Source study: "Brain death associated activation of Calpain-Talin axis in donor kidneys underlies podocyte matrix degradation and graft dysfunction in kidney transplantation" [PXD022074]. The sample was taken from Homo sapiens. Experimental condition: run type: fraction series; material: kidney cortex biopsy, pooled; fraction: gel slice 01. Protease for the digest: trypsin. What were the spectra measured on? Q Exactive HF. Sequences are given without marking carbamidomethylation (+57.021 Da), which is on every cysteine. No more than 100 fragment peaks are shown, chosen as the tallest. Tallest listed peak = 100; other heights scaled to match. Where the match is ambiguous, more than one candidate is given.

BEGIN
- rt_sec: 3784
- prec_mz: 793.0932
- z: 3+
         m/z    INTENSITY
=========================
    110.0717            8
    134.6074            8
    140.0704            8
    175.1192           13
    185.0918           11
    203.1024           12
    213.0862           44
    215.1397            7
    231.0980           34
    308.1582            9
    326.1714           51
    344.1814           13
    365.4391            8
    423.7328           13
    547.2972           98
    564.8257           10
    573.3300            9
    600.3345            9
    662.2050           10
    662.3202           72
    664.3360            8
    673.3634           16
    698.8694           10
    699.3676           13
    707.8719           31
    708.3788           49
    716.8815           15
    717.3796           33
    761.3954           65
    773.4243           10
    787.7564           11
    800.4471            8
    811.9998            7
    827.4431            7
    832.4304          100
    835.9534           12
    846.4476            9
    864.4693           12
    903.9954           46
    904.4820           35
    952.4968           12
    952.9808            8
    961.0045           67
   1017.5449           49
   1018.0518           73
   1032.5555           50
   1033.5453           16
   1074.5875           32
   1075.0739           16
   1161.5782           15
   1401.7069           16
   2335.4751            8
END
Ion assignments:
832.4304,y7+
547.2972,y4+
1018.0518,y18++ M+1
662.3202,y5+
961.0045,y17++
761.3954,y6+
326.1714,b3-H2O+
1032.5555,y9+
708.3788,b6+
1017.5449,y18++
903.9954,y16++
213.0862,b2-H2O+
231.0980,b2+
1074.5875,b9+
707.8719,b13-H2O++
673.3634,b12++
1161.5782,y10+
716.8815,b13++
175.1192,y1+
423.7328,b7-H2O++
344.1814,b3+
952.4968,y17-NH3++
864.4693,b7+
203.1024,a2+
773.4243,b14++
846.4476,b7-H2O+
600.3345,b11-NH3++
573.3300,b10++
110.0717,imm. H
215.1397,int TI
Ranking:
* ETIINHRLPAAESLAVDWVSR, probability 99%
Calculated mass: 2376.2550 Da
Share of listed intensity explained: 79%
From protein: Low-density lipoprotein receptor-related protein 2 (LRP2, P98164)
Protein's organism: Homo sapiens